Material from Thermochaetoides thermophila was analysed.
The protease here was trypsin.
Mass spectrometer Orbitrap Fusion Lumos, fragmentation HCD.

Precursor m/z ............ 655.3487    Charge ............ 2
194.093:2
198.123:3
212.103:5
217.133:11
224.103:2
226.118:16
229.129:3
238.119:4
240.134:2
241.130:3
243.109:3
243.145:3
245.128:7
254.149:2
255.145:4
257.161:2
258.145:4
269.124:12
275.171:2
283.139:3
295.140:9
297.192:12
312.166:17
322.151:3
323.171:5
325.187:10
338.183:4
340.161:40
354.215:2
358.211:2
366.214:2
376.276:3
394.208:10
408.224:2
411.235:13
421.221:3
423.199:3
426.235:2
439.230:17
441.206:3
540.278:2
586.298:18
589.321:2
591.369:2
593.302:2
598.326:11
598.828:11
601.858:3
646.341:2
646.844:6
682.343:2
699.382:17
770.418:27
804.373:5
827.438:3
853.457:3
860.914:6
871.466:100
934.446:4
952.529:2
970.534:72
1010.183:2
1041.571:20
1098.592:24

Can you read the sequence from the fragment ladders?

The neutral mass is 1308.683 Da for the 2+ precursor at m/z 655.3487.

Take water plus a proton (19.018) as the start and read the y series from the C-terminus:
y2 338.183: +319.165 = tentatively R + Y, order unknown
y4 586.298: +248.115 = tentatively F + T, order unknown
y5 699.382: +113.084 = L/I
y6 770.418: +71.036 = A
y8 970.534: +200.116 = tentatively L/I + S, or T + V, order unknown
y9 1041.571: +71.037 = A
y10 1098.592: +57.021 = G
Delta (MH+ - last y): 211.10 = tentatively N + P, order unknown

Here is the b series, read from the N-terminus and starting from a proton (1.007):
b 212.103: +211.096 = tentatively N + P, order unknown
b 269.124: +57.021 = G
b 340.161: +71.037 = A
b 439.230: +99.069 = V
b 540.278: +101.048 = T
b 871.466: +331.188 = a gap of unknown composition
Remainder from the last b ion to MH+ minus water: 420.21 = a gap of unknown composition

b 871.466 plus y 586.298 differs from the neutral mass plus two protons by 147.07 = F
b 871.466 plus y 338.183 differs from the neutral mass plus two protons by 101.05 = T

Combined: [211.096 Da]GAVTALFT[319.165 Da]. These steps give only the mass of each gap. I and L are not distinguished.

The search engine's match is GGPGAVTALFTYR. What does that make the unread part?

The gap of 211.096 is GGP, calculated 211.096.
The gap of 319.165 is YR, calculated 319.164.
Whole peptide: calculated 1308.683 Da, measured 1308.683.

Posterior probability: 99%
Fragment ions:
338.183: y2
586.298: y4
699.382: y5
770.418: y6
970.534: y8
1041.571: y9
1098.592: y10
598.326: y11++
212.103: b3
269.124: b4
340.161: b5
439.230: b6
540.278: b7
871.466: b10
952.529: y8-H2O
589.321: y11-H2O++
194.093: b3-H2O
322.151: b5-H2O
421.221: b6-H2O
593.302: b8-H2O
853.457: b10-H2O
241.130: a4
312.166: a5
411.235: a6
646.341: prec-H2O++
226.118: int PGA
283.139: int GPGA
325.187: int PGAV
426.235: int PGAVT
598.828: y11++ isotope